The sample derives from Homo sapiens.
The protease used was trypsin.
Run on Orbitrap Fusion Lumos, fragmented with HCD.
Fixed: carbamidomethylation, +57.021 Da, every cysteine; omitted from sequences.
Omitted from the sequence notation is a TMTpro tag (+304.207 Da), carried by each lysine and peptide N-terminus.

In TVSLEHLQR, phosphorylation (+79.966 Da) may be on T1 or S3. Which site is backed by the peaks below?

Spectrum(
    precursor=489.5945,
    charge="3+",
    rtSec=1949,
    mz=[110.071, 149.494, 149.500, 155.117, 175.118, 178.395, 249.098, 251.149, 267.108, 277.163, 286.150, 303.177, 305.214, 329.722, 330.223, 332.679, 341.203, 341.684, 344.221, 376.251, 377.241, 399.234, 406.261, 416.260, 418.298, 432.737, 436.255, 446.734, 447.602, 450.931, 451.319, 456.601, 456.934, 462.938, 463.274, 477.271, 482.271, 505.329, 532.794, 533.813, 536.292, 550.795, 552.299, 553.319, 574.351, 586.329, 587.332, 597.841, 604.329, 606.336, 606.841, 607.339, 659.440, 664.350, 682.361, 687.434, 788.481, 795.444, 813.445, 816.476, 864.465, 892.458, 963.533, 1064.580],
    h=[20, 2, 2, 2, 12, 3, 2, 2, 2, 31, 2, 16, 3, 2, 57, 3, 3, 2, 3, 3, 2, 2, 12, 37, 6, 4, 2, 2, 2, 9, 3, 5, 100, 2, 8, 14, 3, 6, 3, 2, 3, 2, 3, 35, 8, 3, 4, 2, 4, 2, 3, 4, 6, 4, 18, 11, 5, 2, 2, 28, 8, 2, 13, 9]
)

Agreement with b1 at 406.261 and b2 at 505.329 is found for S3 but not for T1. Site assignment: S3 (TVS(+79.97)LEHLQR).

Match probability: 99%
Ions assigned:
110.071 → immonium H
175.118 → y1
249.098 → internal EH-H2O
251.149 → internal HL
267.108 → internal EH
277.163 → y4++
286.150 → y2-NH3
303.177 → y2
305.214 → tag ion
332.679 → y5-H2O++
341.684 → y5++
399.234 → y3-NH3
406.261 → b1
416.260 → y3
432.737 → y7-H3PO4++
456.934 → parent-H3PO4+++
477.271 → b6-H3PO4++
482.271 → y8-H3PO4++
505.329 → b2
533.813 → b7-H3PO4++
536.292 → y4-NH3
553.319 → y4
574.351 → b3-H3PO4
597.841 → b8-H3PO4++
664.350 → y5-H2O
682.361 → y5
687.434 → b4-H3PO4
795.444 → y6
816.476 → b5-H3PO4
864.465 → y7-H3PO4
963.533 → y8-H3PO4